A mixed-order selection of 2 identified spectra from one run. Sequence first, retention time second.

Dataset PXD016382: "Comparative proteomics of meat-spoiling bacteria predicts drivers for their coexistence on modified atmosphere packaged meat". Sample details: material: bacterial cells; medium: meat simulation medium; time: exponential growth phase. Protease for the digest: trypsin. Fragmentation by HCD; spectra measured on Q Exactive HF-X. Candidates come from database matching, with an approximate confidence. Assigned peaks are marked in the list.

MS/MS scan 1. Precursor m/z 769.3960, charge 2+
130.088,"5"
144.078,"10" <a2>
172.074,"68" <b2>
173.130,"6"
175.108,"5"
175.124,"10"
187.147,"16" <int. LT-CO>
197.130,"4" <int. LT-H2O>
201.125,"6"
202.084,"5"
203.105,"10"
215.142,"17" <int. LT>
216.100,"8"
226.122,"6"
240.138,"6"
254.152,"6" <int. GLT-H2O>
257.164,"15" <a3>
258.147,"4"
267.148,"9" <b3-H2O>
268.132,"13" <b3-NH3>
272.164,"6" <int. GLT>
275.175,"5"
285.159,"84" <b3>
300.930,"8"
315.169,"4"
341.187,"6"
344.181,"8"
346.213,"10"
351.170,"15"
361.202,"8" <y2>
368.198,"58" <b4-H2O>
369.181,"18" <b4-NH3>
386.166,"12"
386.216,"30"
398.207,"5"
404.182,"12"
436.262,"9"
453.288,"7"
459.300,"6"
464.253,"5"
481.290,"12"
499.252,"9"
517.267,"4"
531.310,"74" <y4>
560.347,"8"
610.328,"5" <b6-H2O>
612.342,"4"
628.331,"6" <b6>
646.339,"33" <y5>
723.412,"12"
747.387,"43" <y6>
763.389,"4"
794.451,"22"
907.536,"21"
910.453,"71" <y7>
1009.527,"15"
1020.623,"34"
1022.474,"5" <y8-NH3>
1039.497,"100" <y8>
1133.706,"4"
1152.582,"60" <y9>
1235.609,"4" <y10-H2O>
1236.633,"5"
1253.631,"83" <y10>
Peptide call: NGLTIEYTN(deam)GLWR
Confidence in the match: very strong
Alternative assignments: n/a
RT: 54.9 min

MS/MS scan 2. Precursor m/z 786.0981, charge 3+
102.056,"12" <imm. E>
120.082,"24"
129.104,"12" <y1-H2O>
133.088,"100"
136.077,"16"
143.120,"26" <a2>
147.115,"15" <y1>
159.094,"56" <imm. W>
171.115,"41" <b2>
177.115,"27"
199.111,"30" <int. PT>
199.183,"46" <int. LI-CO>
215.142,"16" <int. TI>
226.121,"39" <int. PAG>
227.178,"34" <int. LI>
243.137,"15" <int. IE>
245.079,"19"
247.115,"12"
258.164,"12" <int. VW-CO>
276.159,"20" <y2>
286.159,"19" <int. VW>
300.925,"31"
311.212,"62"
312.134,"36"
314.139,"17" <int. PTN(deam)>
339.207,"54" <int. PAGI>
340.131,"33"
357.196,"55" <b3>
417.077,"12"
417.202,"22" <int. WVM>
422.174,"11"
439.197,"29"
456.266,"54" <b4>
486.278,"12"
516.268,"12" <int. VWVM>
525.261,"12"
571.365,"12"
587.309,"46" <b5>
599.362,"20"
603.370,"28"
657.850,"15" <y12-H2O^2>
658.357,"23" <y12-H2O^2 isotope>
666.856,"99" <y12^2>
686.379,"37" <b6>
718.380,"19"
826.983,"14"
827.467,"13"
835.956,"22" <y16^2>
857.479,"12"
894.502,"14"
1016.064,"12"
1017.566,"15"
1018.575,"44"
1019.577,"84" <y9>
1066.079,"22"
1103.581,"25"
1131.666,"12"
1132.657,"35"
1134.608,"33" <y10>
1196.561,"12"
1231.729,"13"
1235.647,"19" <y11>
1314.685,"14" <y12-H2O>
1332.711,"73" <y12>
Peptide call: AVWVMVPAGIPTN(deam)STIDTLIEK
Confidence in the match: very strong
Alternative assignments: n/a
RT: 64.9 min